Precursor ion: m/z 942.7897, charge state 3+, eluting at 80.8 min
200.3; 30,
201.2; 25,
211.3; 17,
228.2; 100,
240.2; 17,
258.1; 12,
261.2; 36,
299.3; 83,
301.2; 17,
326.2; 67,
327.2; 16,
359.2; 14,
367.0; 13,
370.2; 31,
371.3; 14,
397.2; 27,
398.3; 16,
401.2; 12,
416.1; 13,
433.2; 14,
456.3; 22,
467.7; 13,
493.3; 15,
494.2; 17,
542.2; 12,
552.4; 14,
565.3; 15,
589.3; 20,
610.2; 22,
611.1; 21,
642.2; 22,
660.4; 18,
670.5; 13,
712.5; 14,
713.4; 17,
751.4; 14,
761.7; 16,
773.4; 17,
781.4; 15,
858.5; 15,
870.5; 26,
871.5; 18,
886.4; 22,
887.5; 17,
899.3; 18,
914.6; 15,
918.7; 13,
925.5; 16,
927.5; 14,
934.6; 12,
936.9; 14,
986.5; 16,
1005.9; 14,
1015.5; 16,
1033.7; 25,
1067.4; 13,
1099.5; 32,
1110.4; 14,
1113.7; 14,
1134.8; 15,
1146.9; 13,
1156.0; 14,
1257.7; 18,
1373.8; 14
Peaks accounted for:
  228.2 b2
  299.3 b3
  261.2 y2
  370.2 b4
  200.3 a2
  870.5 y8
  871.5 y8 13C
  1015.5 y9-H2O
  552.4 a6
  936.9 prec-H2O^3+
  433.2 y4
  934.6 b10
Suggested sequence: NIAAPLDPAAFSDAVVQIYHDNAGDLE
Estimated confidence: good
Not ruled out: none
Modifications: none
Chemical formula: C125H188N32O43
Calculated monoisotopic mass: 2825.3508 Da
Error: -1.2 ppm
Backbone bonds with an ion: 7 of 26
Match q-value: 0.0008
Neutral mass: 2825.347 Da
Peptide ends: one end was not made by the enzyme
Order taken from the database: N1-I2, P5-A10, F11-Y19, H20-A23, G24-D25, L26-E27

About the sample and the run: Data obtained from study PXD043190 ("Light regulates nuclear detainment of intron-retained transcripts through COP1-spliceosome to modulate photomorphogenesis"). The sample derives from Arabidopsis thaliana. Sample details: genotype: DCS4 overexpression (Flag tag); treatment: immunoprecipitation bait DCS4 (Flag tag). The sample was digested using trypsin. Tandem mass spectra were obtained on Orbitrap Fusion by means of HCD fragmentation. Low-resolution MS/MS; allow 0.5 m/z on fragment masses.